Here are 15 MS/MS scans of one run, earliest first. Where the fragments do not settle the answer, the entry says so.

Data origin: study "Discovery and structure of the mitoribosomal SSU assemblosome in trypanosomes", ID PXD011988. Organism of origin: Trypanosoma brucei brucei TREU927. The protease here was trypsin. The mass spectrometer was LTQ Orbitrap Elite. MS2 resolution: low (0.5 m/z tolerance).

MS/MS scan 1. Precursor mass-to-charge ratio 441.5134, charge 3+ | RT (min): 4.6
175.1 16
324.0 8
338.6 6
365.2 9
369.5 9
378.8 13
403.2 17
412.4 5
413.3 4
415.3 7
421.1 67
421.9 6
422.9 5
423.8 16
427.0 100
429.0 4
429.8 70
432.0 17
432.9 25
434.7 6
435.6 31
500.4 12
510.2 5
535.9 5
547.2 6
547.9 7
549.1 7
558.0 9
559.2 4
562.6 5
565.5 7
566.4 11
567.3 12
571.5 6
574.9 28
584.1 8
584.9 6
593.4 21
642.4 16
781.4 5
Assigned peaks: nothing assigned
Proposed peptide: unidentified

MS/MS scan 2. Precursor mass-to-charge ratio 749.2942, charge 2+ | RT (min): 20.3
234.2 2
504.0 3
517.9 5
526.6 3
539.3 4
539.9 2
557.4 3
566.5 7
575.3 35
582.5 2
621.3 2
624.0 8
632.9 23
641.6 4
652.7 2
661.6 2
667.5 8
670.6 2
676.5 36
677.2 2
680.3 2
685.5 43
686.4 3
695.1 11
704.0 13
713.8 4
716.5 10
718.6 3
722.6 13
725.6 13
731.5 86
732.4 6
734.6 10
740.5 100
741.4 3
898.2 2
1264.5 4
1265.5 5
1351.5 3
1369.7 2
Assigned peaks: nothing assigned
Proposed peptide: unassigned

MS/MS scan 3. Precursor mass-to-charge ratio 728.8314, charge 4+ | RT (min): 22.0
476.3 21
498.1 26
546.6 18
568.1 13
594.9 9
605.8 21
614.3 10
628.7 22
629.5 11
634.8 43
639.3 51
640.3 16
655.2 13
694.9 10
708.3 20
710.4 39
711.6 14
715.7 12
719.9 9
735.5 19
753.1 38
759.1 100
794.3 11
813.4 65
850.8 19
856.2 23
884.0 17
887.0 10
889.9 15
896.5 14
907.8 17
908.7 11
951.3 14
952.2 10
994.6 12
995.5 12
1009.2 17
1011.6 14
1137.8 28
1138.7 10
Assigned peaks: y4 (476.3), b8++ (498.1), b9++ (546.6), b10++ (594.9), b17+++ (634.8), y5 (639.3), y5 isotope (640.3), y6 (710.4), y6 isotope (711.6), b21+++ (759.1), b14++ (794.3), b22+++ (813.4), y8 (896.5), b8 (994.6), b18++ (1009.2), y9 (1011.6), b21++ (1137.8)
Proposed peptide: VHERPFVEPPPEGDNNSDGEAYETAR, secure
Calculated mass: 2911.3009 Da; Protein: Uncharacterized protein (Tb08.28L1.130, Q57YZ6); Protein's organism: Trypanosoma brucei; Peptide ends: one end was not made by the enzyme

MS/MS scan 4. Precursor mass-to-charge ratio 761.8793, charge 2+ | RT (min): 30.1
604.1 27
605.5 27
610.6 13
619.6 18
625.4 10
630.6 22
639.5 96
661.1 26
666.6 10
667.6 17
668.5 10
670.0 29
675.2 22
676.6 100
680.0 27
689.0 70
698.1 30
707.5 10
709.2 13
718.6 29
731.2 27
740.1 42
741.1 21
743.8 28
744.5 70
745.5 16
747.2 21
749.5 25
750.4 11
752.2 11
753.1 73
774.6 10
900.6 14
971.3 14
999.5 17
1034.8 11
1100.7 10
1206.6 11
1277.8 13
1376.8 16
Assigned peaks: b6-H2O (605.5), y11++ (619.6), b12++ (639.5), y12++ (670.0), b13++ (689.0), y13++ (718.6), b7 (752.2), prec-H2O++ (753.1), y8 (900.6), y9 (999.5), y10 (1100.7), b11 (1206.6), b13 (1376.8)
Proposed peptide: SPTHTVEGVFEAVK and a sodium ion in place of a proton (+21.982 Da), position not fixed by the fragments, probable
Protein: Small ribosomal subunit protein uS5 C-terminal domain-containing protein (Tb10.70.0530, Q38AX6); Protein's organism: Trypanosoma brucei

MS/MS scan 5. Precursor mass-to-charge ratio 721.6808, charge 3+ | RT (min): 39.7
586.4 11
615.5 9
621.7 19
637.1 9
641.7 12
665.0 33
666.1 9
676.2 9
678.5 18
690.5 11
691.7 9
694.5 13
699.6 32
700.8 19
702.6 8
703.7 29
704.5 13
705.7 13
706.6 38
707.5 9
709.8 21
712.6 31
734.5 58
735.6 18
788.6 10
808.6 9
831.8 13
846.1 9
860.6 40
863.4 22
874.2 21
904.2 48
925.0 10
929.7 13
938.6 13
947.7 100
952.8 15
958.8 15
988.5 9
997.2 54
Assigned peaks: y6 (734.5), y6 isotope (735.6), y14++ (788.6), y15++ (831.8), y16++ (860.6), y17++ (904.2), b19++ or y18-H2O++ (938.6), y18++ (947.7), y19++ (997.2)
Proposed peptide: VAVSSGSAC[+57.0215]TSASLEPSYVLR with a sodium ion in place of a proton (+21.982 Da); the site is not settled, uncertain

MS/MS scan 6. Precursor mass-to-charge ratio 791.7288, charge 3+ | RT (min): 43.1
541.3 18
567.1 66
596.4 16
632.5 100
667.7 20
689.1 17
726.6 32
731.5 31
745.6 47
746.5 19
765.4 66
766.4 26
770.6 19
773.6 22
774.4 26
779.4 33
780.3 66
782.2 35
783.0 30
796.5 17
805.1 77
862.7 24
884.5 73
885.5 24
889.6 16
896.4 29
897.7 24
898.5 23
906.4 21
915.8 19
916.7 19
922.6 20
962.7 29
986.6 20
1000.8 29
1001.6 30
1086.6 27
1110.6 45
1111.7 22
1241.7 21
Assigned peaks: nothing assigned
Proposed peptide: no reliable match

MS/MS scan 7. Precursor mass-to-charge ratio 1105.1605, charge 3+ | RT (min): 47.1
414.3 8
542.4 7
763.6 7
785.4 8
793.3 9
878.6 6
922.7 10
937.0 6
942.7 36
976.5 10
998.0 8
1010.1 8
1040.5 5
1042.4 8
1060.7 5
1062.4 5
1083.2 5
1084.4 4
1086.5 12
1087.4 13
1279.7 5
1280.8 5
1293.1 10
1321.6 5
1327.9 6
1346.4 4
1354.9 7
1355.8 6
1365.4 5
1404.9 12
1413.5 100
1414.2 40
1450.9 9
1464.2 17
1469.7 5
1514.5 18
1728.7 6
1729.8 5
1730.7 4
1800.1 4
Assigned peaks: y15++ (763.6), y17++ (878.6), y28+++ (942.7), y29+++ (976.5), y30+++ (1010.1), b21-H2O++ (1083.2), b12 (1087.4), y25++ (1293.1), y26++ (1321.6), y27++ (1365.4), y28-H2O++ (1404.9), y28++ (1413.5), y29++ (1464.2), y30++ (1514.5)
Proposed peptide: DGITTPSGGGN[+0.9840]EDGWLETPC[+57.0215]HELAGSSANPASK, outside chance; else DGITTPSGGGNEDGWLETPC[+57.0215]HELAGSSAN[+0.9840]PASK, outside chance
The peaks do not settle the modification site.

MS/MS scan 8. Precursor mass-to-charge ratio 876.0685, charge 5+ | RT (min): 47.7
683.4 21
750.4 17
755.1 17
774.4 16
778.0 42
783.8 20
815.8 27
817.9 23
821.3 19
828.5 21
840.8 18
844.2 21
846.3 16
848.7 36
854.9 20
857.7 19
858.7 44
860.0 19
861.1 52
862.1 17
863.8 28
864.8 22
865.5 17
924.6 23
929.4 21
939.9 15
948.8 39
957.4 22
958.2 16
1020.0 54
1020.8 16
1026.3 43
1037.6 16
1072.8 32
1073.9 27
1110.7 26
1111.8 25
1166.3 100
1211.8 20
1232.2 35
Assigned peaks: y6 (683.4), b24+++ (840.8), b19++ (1020.0), b23++ (1232.2)
Proposed peptide: WAPLVSENATKPPHTPTPLPLTLGTTQEKPQYPTPPTNVR with an M+1 precursor, outside chance; else WAPLVSEN[+0.9840]ATKPPHTPTPLPLTLGTTQEKPQYPTPPTNVR, outside chance
Either deamidation, or the instrument picked a heavier isotope.

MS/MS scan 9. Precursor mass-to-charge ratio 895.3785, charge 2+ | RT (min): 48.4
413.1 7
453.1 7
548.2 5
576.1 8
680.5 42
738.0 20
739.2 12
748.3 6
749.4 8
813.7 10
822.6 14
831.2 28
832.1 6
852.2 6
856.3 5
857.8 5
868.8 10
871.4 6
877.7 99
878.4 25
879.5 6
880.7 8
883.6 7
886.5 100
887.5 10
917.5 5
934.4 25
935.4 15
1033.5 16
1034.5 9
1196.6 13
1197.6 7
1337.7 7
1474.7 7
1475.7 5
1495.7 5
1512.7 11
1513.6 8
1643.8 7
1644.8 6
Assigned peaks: nothing assigned
Proposed peptide: no peptide assigned

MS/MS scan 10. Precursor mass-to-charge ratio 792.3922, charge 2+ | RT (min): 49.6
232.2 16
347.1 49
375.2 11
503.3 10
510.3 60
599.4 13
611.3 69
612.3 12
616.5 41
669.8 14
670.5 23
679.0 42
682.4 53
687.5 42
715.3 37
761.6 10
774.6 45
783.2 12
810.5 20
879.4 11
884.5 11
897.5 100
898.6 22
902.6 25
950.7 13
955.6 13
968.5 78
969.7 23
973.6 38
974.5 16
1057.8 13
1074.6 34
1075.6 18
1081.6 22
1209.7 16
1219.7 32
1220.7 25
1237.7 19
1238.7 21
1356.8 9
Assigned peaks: y2 (232.2), y3 or a3 (347.1), b3 (375.2), b4 (503.3), y4 (510.3), b5-NH3 (599.4), y5 (611.3), y5 isotope (612.3), b5 (616.5), b6-NH3 (670.5), y12++ (679.0), y6 (682.4), b6 (687.5), b7 (774.6), y7 (810.5), b8-H2O (884.5), y8 (897.5), y8 isotope (898.6), b8 (902.6), b9-H2O (955.6), y9 (968.5), y9 isotope (969.7), b9 (973.6), b9 isotope (974.5), b10 (1074.6), b10 isotope (1075.6), y10 (1081.6), y11 (1209.7), b11-H2O (1219.7), b11-H2O isotope (1220.7), b11 (1237.7), y12 (1356.8)
Proposed peptide: NIFQLASQATYN[+0.9840]GR, probable
Calculated mass: 1582.7740 Da; Protein: Uncharacterized protein (Tb08.5H5.370, Q57UK0); Protein's organism: Trypanosoma brucei

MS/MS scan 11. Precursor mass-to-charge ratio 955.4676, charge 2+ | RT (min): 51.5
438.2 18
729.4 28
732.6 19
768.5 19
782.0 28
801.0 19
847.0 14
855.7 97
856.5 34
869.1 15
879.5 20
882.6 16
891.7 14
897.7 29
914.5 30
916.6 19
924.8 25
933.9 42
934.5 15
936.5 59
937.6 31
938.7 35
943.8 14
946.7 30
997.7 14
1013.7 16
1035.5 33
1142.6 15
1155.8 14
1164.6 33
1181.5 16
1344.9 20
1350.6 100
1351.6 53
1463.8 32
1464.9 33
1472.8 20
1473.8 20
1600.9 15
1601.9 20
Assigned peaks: y4 (438.2), y6 (729.4), y13++ (732.6), b7 (768.5), y14++ (782.0), y15++ (855.7), b8-H2O (879.5), y8 (914.5), prec-H2O++ (946.7), y9 (1013.7), b10-H2O (1035.5), y10 (1142.6), b11-NH3 (1164.6), b11 (1181.5), b12 (1344.9), y12 (1350.6), y12 isotope (1351.6), y13 (1463.8), y13 isotope (1464.9), b13 (1472.8), b13 isotope (1473.8), b15 (1600.9)
Proposed peptide: TVFVLGEEVGQYQGAYK + a sodium ion in place of a proton (+21.982 Da) (site open), probable
Protein: Pyruvate dehydrogenase E1 component subunit beta (Tb03.30P12.440, Q57ZD2); Protein's organism: Trypanosoma brucei

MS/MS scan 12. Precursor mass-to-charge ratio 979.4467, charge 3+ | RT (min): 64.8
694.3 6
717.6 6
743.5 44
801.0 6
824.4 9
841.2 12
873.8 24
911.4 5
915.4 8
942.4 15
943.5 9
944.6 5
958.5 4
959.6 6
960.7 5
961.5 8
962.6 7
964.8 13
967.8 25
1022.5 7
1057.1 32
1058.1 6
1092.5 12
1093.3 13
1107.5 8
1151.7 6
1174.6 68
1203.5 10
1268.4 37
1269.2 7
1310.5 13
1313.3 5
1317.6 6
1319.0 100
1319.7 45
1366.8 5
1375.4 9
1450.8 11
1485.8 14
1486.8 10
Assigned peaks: y5 (694.3), y12++ (743.5), b15-H2O++ (801.0), y6-NH3 (824.4), y6 (841.2), y7 (942.4), y7 isotope (943.5), y16++ (964.8), y18++ (1057.1), y19++ or b10-NH3 (1092.5), y9 (1203.5), y22++ (1268.4), y10 (1317.6), y23++ (1319.0), y24++ (1375.4), b13 (1450.8), y12 (1485.8), y12 isotope (1486.8)
Proposed peptide: WLTGMYAGQTHGFPANNFTFENFER with an M+1 precursor, uncertain; else WLTGMYAGQ[+0.9840]THGFPANNFTFENFER, outside chance
Either deamidation, or the instrument picked a heavier isotope.

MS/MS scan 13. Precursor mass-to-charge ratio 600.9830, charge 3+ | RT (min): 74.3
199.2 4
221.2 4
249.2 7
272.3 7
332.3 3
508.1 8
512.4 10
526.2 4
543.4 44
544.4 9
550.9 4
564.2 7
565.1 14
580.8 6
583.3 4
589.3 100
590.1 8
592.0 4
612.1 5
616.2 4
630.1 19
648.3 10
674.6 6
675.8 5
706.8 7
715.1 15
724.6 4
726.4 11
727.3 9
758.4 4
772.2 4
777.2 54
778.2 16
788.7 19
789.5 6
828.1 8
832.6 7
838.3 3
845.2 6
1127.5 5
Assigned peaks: a2 (221.2), b2 (249.2), y5++ (272.3), b3-H2O (332.3), b9++ (508.1), y5 (543.4), y5 isotope (544.4), b11++ (630.1), y11++ (648.3), y6 (674.6), y13++ (726.4), y14++ (777.2), b10 (1127.5)
Proposed peptide: FTTGVPLFEIMPISAR + a sodium ion in place of a proton (+21.982 Da) (site open), uncertain

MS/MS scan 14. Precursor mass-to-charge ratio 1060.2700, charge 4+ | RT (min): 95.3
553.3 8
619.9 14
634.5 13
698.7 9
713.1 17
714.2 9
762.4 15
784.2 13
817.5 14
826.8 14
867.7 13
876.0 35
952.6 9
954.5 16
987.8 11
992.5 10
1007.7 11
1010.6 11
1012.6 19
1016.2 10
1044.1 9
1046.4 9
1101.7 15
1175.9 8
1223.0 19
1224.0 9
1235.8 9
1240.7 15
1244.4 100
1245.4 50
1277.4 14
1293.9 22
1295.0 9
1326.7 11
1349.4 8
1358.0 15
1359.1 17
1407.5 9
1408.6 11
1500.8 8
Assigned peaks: b11++ (619.9), y5 (634.5), b12++ (713.1), b13++ (762.4), b14++ (826.8), b15++ (876.0), y9-H2O (992.5), y9 (1010.6), y18++ (1016.2), y27+++ (1046.4), b10 (1101.7), y32+++ (1223.0), b22++ (1240.7), y22++ (1244.4), y33+++ (1277.4), y23++ (1293.9), y24++ (1358.0), y25++ (1407.5)
Proposed peptide: TGIHYSDVLDHWVQVPMVEAAMFEVEKDGGFDNFILK with an M+1 precursor, probable
Calculated mass: 4236.0336 Da; Protein: 39S ribosomal protein L28, mitochondrial (Tb06.4F7.280, Q586A2); Protein's organism: Trypanosoma brucei

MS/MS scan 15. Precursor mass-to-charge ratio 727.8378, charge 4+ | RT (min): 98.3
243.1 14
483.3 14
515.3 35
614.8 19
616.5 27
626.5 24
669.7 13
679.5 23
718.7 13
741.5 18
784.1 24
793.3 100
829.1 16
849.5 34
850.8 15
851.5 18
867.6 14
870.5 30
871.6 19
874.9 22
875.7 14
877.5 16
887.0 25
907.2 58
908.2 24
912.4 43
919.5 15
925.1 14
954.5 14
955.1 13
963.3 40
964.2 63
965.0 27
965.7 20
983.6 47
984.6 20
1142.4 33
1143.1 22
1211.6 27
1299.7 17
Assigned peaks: y5 (515.3), b5 (626.5), b6 (741.5), y15-H2O++ (784.1), y15++ (793.3), y16++ (849.5), b7 (870.5), b7 isotope (871.6), y17++ (907.2), y8 (912.4), y18++ (963.3), b8 (983.6), b8 isotope (984.6), y21++ (1142.4), b10 (1211.6)
Proposed peptide: HNC[+57.0215]TLDELLDLAEGLAAC[+57.0215]EMVPSALK plus a potassium ion in place of a proton (+37.956 Da), site not determined, uncertain